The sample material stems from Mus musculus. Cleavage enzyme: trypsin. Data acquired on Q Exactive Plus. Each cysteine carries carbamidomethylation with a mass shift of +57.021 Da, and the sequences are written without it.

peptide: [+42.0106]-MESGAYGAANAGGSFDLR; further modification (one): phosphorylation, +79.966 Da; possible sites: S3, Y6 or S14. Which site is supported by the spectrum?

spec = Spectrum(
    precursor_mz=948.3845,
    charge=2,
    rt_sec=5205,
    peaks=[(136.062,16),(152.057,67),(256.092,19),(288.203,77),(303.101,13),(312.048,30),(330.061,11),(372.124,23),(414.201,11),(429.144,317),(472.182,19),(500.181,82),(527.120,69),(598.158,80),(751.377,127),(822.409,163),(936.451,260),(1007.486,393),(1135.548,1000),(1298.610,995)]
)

Supporting ion data: b4 at 527.120, b5 at 598.158 and y13 at 1298.610. Fit: S3, not Y6. The observation of y10 at 1007.486, y12 at 1135.548 and y13 at 1298.610 is consistent with S3 and inconsistent with S14. Site: S3. Peptide: [+42.0106]-MES[+79.9663]GAYGAANAGGSFDLR.

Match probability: 0.99
Peak identities: 288.20 -> y2, 303.10 -> b2, 372.12 -> b3-H3PO4, 429.14 -> b4-H3PO4, 500.18 -> b5-H3PO4, 527.12 -> b4, 598.16 -> b5, 751.38 -> y7, 822.41 -> y8, 936.45 -> y9, 1007.49 -> y10, 1135.55 -> y12, 1298.61 -> y13